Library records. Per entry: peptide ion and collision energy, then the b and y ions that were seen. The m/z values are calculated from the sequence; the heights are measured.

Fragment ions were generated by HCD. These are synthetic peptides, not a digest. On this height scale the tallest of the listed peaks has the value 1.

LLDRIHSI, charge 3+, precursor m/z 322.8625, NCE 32
110.071;1.000 (imm. H)|132.102;0.400 (y1+)|219.134;0.514 (y2+)|356.193;0.114 (y3+)|370.706;0.343 (y6++)|418.243;0.343 (b7++)
427.248;0.171 (y7++)|498.303;0.428 (b4+)|611.388;0.029 (b5+)|625.378;0.086 (y5+)|740.405;0.571 (y6+)

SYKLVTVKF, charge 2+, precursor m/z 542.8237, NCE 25
166.086;1.000 (y1+)|251.103;0.120 (b2+)|294.181;0.400 (y2+)|379.198;0.050 (b3+)|393.250;0.060 (y3+)|417.776;0.370 (y7++)
460.284;0.070 (b8++)|492.282;0.230 (b4+)|494.297;0.240 (y4+)|499.308;0.090 (y8++)|591.350;0.270 (b5+)|593.366;0.220 (y5+)
692.398;0.190 (b6+)|706.450;0.410 (y6+)|834.545;0.310 (y7+)

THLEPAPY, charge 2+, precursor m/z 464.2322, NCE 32
182.081;0.020 (y1+)|239.114;0.360 (b2+)|279.134;1.000 (y2+)|289.650;0.020 (b5++)|352.198;0.320 (b3+)|481.241;0.460 (b4+)
578.293;0.070 (b5+)|649.330;0.330 (b6+)

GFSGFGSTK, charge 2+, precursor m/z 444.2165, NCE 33
147.113;0.170 (y1+)|205.097;0.310 (b2+)|248.160;0.240 (y2+)|270.145;0.020 (y5++)|292.129;0.080 (b3+)|335.193;0.160 (y3+)
349.151;0.080 (b4+)|392.214;0.380 (y4+)|539.282;0.220 (y5+)|596.304;0.360 (y6+)|683.336;1.000 (y7+)

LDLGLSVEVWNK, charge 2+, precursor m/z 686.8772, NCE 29
147.113;0.310 (y1+)|229.118;0.720 (b2+)|261.156;0.260 (y2+)|399.224;0.340 (b4+)|447.235;0.510 (y3+)|512.308;0.130 (b5+)
546.303;0.190 (y4+)|630.335;0.120 (y11++)|675.346;0.540 (y5+)|774.414;0.410 (y6+)|861.446;1.000 (y7+)|926.519;0.510 (b9+)
974.531;0.300 (y8+)|1031.552;0.690 (y9+)|1144.636;0.270 (y10+)|1259.663;0.280 (y11+)

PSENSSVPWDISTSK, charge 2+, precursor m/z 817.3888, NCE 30
147.113;0.030 (y1+)|185.092;0.080 (b2+)|234.145;0.040 (y2+)|314.135;0.080 (b3+)|335.193;0.040 (y3+)|422.225;0.150 (y4+)
428.178;0.090 (b4+)|515.210;0.080 (b5+)|535.309;0.100 (y5+)|602.242;0.050 (b6+)|650.336;0.060 (y6+)|701.310;0.120 (b7+)
836.415;0.030 (y7+)|933.468;1.000 (y8+)|1032.536;0.100 (y9+)|1099.469;0.020 (b10+)|1119.568;0.120 (y10+)|1206.600;0.100 (y11+)
1320.643;0.060 (y12+)|1449.686;0.030 (y13+)|1536.718;0.040 (y14+)

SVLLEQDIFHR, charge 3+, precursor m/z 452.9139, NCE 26
175.119;0.060 (y1+)|187.108;0.320 (b2+)|300.192;0.070 (b3+)|312.178;0.080 (y2+)|408.212;0.060 (y6++)|459.246;0.180 (y3+)
472.733;0.280 (y7++)|529.275;0.510 (y8++)|572.330;0.080 (y4+)|585.817;1.000 (y9++)|635.351;0.010 (y10++)|687.357;0.140 (y5+)
815.416;0.170 (y6+)|944.458;0.240 (y7+)|1057.542;0.020 (y8+)

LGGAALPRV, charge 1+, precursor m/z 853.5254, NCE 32
228.134;0.021 (b3+)|299.171;0.095 (b4+)|370.208;1.000 (b5+)|371.240;0.316 (y3+)|483.293;0.221 (b6+)|484.324;0.063 (y4+)
555.361;0.042 (y5+)|580.345;0.021 (b7+)|736.446;0.168 (b8+)|740.441;0.021 (y8+)

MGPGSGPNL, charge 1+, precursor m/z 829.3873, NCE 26
246.145;0.020 (y2+)|286.122;0.020 (b3+)|343.143;0.020 (b4+)|343.198;0.230 (y3+)|400.219;0.190 (y4+)|430.175;0.070 (b5+)
487.197;0.090 (b6+)|487.251;0.070 (y5+)|544.273;0.020 (y6+)|584.250;0.020 (b7+)|641.325;1.000 (y7+)|698.347;0.160 (y8+)

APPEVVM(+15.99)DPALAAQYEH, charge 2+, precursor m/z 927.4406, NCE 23
156.077;0.350 (y1+)|169.097;0.420 (b2+)|266.150;0.050 (b3+)|285.119;0.130 (y2+)|395.193;0.250 (b4+)|448.183;0.190 (y3+)
494.261;0.540 (b5+)|576.241;0.120 (y4+)|593.329;0.390 (b6+)|647.278;0.230 (y5+)|718.315;0.230 (y6+)|730.348;0.020 (y13++)
740.365;0.200 (b7+)|831.400;0.090 (y7+)|843.396;0.640 (y15++)|855.392;0.430 (b8+)|891.922;1.000 (y16++)|902.437;0.030 (y8+)
952.444;0.020 (b9+)|999.489;0.640 (y9+)|1023.482;0.060 (b10+)|1114.516;0.200 (y10+)|1136.566;0.110 (b11+)|1207.603;0.090 (b12+)
1261.552;0.250 (y11+)|1278.640;0.060 (b13+)|1360.620;0.270 (y12+)|1406.698;0.050 (b14+)|1459.689;0.090 (y13+)|1569.762;0.030 (b15+)
1588.731;0.030 (y14+)|1685.784;0.290 (y15+)|1698.804;0.070 (b16+)